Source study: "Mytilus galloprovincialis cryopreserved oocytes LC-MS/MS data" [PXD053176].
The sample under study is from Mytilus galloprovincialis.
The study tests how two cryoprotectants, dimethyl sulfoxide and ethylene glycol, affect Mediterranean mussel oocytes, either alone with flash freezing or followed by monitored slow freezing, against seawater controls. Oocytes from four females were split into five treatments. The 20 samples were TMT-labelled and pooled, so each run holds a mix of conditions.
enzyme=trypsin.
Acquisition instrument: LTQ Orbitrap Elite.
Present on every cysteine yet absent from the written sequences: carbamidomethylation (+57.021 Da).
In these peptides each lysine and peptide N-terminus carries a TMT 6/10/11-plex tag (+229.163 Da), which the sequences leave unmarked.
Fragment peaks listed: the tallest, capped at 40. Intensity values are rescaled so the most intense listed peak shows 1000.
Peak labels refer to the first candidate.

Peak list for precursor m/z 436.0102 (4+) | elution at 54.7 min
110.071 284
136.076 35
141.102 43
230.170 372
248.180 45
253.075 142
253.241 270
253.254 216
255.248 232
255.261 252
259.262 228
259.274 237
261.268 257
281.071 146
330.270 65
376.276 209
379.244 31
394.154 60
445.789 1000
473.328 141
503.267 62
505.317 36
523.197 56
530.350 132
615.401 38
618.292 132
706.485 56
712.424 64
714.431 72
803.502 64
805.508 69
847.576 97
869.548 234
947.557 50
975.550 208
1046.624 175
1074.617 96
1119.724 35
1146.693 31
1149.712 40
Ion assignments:
230.170,tag ion
110.071,Imm-H
376.276,y1
975.550,b5
1046.624,a6
473.328,y2
530.350,y3
618.292,b4
1074.617,b6
503.267,b3
947.557,a5
Likeliest peptide: GTDDKVHGPK
Certainty: secure
Modified residues: only the fixed ones; Chemical formula: C68[13C]12H132N17[15N]3O22; Error: -1.2 ppm; Explained intensity: 31%; Cleavages seen: 7 of 9; From protein: 15-hydroxyprostaglandin dehydrogenase [NAD(+)] (MGAL_10B058730, A0A8B6GKX6); Location: 190-199; Species: Mytilus galloprovincialis; Neutral mass: 1740.012 Da; Order not fixed by the main ion series: G1-D3